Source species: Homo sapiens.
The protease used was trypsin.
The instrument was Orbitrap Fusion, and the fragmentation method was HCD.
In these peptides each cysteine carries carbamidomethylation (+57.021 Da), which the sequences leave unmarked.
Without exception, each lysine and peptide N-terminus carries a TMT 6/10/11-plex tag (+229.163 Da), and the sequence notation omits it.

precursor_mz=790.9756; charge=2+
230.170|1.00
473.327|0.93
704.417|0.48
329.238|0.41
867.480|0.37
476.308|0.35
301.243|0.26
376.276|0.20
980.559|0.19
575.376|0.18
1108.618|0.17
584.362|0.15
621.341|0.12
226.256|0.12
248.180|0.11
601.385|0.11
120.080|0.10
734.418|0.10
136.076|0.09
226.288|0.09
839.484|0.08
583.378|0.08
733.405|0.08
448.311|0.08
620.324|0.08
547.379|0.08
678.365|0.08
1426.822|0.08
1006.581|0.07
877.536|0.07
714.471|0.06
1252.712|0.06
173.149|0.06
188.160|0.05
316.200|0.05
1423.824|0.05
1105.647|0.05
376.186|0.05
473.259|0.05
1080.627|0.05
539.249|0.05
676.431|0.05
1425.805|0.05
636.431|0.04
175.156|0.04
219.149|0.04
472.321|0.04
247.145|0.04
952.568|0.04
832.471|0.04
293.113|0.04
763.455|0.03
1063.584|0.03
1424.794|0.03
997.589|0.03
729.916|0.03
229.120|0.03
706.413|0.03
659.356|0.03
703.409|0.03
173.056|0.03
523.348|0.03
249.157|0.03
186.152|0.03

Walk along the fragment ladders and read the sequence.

Taking the precursor at m/z 790.9756 with its charge of 2+, we get a neutral mass of 1579.937 Da.

y ladder from the C-terminus, baseline water + proton = 19.018:
y1 376.276: +357.258 = K(+229.16)
y2 473.327: +97.051 = P
y3 601.385: +128.058 = Q
y4 714.471: +113.086 = L/I
y5 877.536: +163.065 = Y
y6 1006.581: +129.045 = E
y7 1105.647: +99.066 = V
y8 1252.712: +147.065 = F
Intact peptide (MH+) less the final y ion: 328.23 = V with the terminal +229.16

b ions read from the N-terminal end; the starting point is a proton (1.007):
b1 329.238: +328.231 = V with the terminal +229.16
b2 476.308: +147.070 = F
b3 575.376: +99.068 = V
b4 704.417: +129.041 = E
b5 867.480: +163.063 = Y
b6 980.559: +113.079 = L/I
b7 1108.618: +128.059 = Q
How far from the last b ion to MH+ minus water? 454.32 = a gap that could be K(+229.16) + P

We match the spectrum to VFVEYIQPK, calculated mass 1579.938 Da. The mass differences alone cannot distinguish L from I.

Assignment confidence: 99%
Peak identities: y_1 at 376.28, y_2 at 473.33, y_3 at 601.39, y_4 at 714.47, y_5 at 877.54, y_6 at 1006.58, y_7 at 1105.65, y_8 at 1252.71, b_1 at 329.24, b_2 at 476.31, b_3 at 575.38, b_4 at 704.42, b_5 at 867.48, b_6 at 980.56, b_7 at 1108.62, y_3-H2O at 583.38, y_3-NH3 at 584.36, a_1 at 301.24, a_2 at 448.31, a_3 at 547.38, a_5 at 839.48, a_6 at 952.57, a_7 at 1080.63, FV-CO internal at 219.15, VE internal at 229.12, FV internal at 247.15, EY internal at 293.11, FVE internal at 376.19, FVEY internal at 539.25, imm(F) at 120.08, imm(Y) at 136.08, tag ion at 230.17